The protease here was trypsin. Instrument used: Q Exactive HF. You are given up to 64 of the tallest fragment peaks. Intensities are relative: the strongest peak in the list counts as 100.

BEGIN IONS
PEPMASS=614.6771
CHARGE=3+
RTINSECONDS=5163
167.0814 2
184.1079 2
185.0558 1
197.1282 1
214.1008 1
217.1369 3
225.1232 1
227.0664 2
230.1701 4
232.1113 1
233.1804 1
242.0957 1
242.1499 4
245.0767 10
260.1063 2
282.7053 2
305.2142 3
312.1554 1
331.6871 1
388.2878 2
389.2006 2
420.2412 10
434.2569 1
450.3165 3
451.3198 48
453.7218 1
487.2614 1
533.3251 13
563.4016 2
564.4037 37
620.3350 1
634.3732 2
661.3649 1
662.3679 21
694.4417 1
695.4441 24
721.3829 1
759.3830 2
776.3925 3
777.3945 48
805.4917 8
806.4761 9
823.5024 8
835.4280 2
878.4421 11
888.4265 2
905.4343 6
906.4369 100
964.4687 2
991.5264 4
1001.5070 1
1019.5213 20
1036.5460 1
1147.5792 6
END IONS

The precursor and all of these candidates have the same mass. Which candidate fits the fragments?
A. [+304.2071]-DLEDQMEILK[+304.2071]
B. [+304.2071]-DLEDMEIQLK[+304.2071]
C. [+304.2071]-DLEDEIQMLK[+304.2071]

(C)

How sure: secure
Assignments:
y1	451.3198
y2	564.4037
y2++	282.7053
y3	695.4441
y4	823.5024
b1	420.2412
b2	533.3251
b3	662.3679
b4	777.3945
b5	906.4369
b6	1019.5213
b7	1147.5792
y4-H2O	805.4917
y4-NH3	806.4761
b4-H2O	759.3830
b5-H2O	888.4265
b6-H2O	1001.5070
a3	634.3732
a5	878.4421
a6	991.5264
internal ED-H2O	227.0664
internal QM-CO	232.1113
internal IQ	242.1499
internal ED	245.0767
internal QM	260.1063
whole tag	305.2142